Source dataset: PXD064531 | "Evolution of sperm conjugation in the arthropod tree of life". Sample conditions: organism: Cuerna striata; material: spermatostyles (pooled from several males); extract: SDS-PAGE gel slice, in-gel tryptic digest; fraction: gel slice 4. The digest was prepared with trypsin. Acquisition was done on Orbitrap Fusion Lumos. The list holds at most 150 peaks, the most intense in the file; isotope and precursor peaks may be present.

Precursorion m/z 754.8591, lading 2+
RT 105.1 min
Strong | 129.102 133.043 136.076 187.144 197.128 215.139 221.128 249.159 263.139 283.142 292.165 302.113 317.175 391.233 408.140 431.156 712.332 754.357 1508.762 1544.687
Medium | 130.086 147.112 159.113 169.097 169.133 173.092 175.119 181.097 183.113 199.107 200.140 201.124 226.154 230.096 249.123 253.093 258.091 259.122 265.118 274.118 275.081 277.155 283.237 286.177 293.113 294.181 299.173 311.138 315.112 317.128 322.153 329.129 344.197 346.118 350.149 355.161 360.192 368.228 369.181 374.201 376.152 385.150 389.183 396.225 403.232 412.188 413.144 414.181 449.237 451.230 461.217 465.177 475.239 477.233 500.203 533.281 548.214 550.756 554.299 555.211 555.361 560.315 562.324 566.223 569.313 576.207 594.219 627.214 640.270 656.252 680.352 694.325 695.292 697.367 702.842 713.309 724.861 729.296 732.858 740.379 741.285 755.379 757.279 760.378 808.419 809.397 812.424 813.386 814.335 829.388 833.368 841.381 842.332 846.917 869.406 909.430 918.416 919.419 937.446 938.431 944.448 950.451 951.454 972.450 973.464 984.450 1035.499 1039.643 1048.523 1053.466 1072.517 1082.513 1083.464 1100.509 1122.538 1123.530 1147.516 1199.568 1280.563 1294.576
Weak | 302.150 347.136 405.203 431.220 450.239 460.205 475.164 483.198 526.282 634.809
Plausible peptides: {"ITFYEDWYKPF": "99%"}
PTMs: none
Formula: C77H97N13O19
Calculated mass: 1507.7024 Da
Matched intensity: 25%
Bond coverage: 7 of 10
Protein: Protein kinase domain-containing protein (g.16810, A0A1B6EMR9)
Cleavage: one end was not made by the enzyme
Peak labels: 263.139 = y2, 391.233 = y3, 554.299 = y4, 740.379 = y5, 984.450 = y7, 1147.516 = y8, 1294.576 = y9, 215.139 = b2, 197.128 = b2-H2O, 344.197 = b3-H2O, 187.144 = a2, 408.140 = int. YED, 412.188 = int. TFY, 413.144 = int. EDW-H2O, 431.156 = int. EDW, 465.177 = int. DWY, 555.211 = int. FYED, 594.219 = int. YEDW, 136.076 = Imm-Y